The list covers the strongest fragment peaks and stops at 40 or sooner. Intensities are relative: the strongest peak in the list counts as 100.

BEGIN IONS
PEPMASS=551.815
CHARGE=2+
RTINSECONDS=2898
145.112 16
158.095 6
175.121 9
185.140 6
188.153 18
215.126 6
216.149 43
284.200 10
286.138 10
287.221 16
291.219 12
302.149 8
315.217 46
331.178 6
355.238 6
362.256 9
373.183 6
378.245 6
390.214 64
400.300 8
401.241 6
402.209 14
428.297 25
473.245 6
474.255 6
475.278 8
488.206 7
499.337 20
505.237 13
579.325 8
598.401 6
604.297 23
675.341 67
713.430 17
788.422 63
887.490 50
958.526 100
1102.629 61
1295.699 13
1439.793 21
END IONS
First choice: (itraq4)-AVIAVDASGR
Est. probability: 99%
Mods: an iTRAQ 4-plex tag on the N-terminus; Formula: C44[13C]3H83N14[15N]O15; Monoisotopic mass: 1101.6264 Da; Intensity explained: 70%; Stretches of unproven order: A7-G9
Labelled peaks:
y7: 675.341
y4: 390.214
y8: 788.422
prec: 1102.629
y9: 887.490
b2: 315.217
b1: 216.149
b3: 428.297
y6: 604.297
b4: 499.337
a1: 188.153
b6: 713.430
a2: 287.221
y5: 505.237
internal-AVD: 286.138
y1: 175.121
y3-NH3: 302.149
a3: 400.300
y5-NH3: 488.206
b5: 598.401
y1-NH3: 158.095
y4-NH3: 373.183

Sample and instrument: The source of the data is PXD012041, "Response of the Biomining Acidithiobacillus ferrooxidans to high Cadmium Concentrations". The specimen is from Acidithiobacillus ferrooxidans ATCC 53993. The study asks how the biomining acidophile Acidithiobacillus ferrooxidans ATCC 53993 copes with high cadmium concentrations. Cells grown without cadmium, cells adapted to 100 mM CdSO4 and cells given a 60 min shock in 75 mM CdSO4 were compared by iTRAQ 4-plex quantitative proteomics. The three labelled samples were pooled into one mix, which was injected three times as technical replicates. Conditions of this sample: strain: ATCC 53993; material: cells; itraq mix: control (114), adapted to 100 mM CdSO4 (115), 60 min shock in 75 mM CdSO4 (116). Peptides were generated by digestion with trypsin. Instrument of acquisition: TripleTOF 5600.